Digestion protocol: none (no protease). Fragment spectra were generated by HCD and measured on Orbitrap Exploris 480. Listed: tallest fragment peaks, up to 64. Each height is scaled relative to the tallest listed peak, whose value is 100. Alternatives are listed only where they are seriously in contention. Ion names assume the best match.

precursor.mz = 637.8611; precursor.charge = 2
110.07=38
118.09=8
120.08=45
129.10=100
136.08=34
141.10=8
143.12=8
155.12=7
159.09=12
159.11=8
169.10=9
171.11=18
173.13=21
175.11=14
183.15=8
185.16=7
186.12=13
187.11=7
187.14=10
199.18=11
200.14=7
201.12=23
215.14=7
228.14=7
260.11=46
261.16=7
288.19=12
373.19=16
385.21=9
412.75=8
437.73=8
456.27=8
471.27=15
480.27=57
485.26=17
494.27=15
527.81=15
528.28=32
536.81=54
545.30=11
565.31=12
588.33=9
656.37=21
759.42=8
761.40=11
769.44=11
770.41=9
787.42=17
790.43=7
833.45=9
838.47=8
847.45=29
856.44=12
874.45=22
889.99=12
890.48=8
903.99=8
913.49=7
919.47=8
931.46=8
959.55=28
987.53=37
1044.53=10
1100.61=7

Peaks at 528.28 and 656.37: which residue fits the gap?
For a gap of 128.09, the match is lysine (K), with residue mass 128.09.

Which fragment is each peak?
* 118.09 = y1 +V
* 175.11 = y2 +G
* 288.19 = y3 +L
* 528.28 = b4
* 656.37 = b5 +K
* 787.42 = b6 +M
* 874.45 = b7 +S
* 437.73 = b7²⁺
* 987.53 = b8 +I
* 494.27 = b8²⁺
* 1100.61 = b9 +L
* 385.21 = b6-H2O²⁺
* 856.44 = b7-H2O
* 485.26 = b8-H2O²⁺
* 759.42 = a6

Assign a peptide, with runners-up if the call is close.
* (ac)-SRIEKMSILGV (prob. 0.99)

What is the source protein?
DNA repair protein RAD50 (RAD50, Q92878, Homo sapiens), residues 2 to 12.

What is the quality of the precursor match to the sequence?
Theoretical m/z 637.8605; mass error +1.0 ppm.